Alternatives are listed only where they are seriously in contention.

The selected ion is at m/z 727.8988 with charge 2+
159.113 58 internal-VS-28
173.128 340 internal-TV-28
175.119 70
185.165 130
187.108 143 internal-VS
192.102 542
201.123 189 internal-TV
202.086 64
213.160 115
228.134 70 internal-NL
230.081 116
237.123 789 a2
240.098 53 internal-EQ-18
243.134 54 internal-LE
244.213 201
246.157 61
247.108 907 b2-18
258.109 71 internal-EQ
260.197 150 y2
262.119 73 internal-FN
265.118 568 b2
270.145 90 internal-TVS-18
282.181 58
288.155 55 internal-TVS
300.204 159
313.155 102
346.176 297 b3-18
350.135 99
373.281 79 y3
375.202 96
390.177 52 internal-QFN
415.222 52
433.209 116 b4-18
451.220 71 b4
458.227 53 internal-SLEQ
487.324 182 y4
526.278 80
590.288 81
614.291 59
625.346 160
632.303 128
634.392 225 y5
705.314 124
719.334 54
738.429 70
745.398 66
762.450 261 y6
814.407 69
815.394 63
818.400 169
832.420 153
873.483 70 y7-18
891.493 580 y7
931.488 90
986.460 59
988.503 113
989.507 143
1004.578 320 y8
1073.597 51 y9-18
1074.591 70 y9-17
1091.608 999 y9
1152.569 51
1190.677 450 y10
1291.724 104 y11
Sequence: YTVSLEQFNLIK
Probability correct: 99%
PTMs: none
Chemical formula: C68H107N15O20
Intensity explained: 68%
Bond coverage: 10 of 11
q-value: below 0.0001
From protein: 60S ribosomal protein L27, putative (EHI_146370, C4M9C4)
Residues: 85-96
Species: Entamoeba histolytica
Neutral mass: 1453.783 Da
Stretches of unproven order: I11-K12
Another precursor seems to contribute: HFGALVLTTSYGILDNTEAR (3+), giving y1 175.119, y2 246.157, y3 375.202, b5 526.278, y5 590.288, b6 625.346, y6 705.314, b7 738.429, y7 818.400, y8 931.488, y9 988.503

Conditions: Sample organism: Entamoeba histolytica HM-1:IMSS. The study asks which proteins bind the Rho small GTPase EhRacM, a negative regulator of macropinocytosis in Entamoeba histolytica. HA-tagged EhRacM and an empty HA vector (mock) were expressed in trophozoites, crosslinked, and immunoprecipitated with anti-HA. Three independent co-IP pairs were analysed by shotgun proteomics. Recorded for this sample: strain: HM-1:IMSS; material: trophozoites; genotype: HA-EhRacM overexpression; treatment: DSP crosslinking; medium: BIS medium; extract: anti-HA co-immunoprecipitation eluate. Digestion enzyme: trypsin. The peptides were measured on Orbitrap Fusion Lumos.